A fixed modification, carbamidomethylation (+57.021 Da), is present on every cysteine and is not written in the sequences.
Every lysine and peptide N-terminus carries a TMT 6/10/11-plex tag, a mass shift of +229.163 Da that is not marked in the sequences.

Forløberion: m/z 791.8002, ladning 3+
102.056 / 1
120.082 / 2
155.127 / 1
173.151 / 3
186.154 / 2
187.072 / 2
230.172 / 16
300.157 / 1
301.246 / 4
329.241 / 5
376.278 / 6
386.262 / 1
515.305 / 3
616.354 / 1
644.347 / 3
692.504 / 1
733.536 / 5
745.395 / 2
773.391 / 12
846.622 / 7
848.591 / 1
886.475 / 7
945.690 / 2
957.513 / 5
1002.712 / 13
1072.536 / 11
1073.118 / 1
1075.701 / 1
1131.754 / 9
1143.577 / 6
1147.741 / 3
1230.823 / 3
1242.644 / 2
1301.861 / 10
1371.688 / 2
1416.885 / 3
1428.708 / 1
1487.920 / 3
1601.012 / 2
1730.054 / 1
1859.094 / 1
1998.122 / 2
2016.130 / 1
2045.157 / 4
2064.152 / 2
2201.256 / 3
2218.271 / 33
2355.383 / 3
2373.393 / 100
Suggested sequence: VGEEELADAVEGVLKK (high, 99%)
Mods: only the fixed ones
Molecular formula: C97[13C]12H184N21[15N]3O33
Calculated mass: 2372.3771 Da
Precursor mass error: +0.7 ppm
Explained intensity: 82%
Bond coverage: 15 of 15
Interpreted peaks: 2373.393 [prec] | 230.172 [intact tag] | 1002.712 [y(5)] | 773.391 [b(5)] | 1072.536 [b(8)] | 1301.861 [y(8)] | 1131.754 [y(6)] | 886.475 [b(6)] | 846.622 [y(3)] | 376.278 [y(1)] | 1143.577 [b(9)] | 733.536 [y(2)] | 329.241 [b(1)] | 957.513 [b(7)] | 2045.157 [y(15)] | 301.246 [a(1)] | 644.347 [b(4)] | 515.305 [b(3)] | 1230.823 [y(7)] | 1416.885 [y(9)] | 1487.920 [y(10)] | 945.690 [y(4)] | 1242.644 [b(10)] | 1998.122 [b(15)] | 1371.688 [b(11)] | 1601.012 [y(11)] | 187.072 [internal GE] | 745.395 [a(5)] | 386.262 [b(2)] | 1859.094 [y(13)] | 102.056 [imm E] | 300.157 [internal LAD] | 1730.054 [y(12)] | 1428.708 [b(12)] | 616.354 [a(4)]

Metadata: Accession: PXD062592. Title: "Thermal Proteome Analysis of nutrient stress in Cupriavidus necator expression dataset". Sample: Cupriavidus necator H16. For digestion, trypsin was used. Acquisition instrument: Q Exactive. Fragments with a clear isotope pattern were recalculated as singly charged ions.